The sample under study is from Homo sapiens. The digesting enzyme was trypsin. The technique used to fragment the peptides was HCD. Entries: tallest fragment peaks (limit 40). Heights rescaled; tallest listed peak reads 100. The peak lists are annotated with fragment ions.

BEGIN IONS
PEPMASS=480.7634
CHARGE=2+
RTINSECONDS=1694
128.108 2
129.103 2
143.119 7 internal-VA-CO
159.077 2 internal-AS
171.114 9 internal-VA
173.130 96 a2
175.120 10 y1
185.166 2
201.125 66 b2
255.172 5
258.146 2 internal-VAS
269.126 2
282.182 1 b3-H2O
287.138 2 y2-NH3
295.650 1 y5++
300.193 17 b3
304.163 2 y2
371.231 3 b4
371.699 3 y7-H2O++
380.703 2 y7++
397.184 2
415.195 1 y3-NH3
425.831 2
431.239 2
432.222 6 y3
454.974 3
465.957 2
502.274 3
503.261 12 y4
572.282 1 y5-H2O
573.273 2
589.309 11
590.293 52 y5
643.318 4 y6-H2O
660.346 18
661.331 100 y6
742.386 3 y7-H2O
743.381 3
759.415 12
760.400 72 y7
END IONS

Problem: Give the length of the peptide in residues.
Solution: Length: 9 residues.

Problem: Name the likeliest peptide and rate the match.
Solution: SLVASAQQ[Deamidated]R, 0.99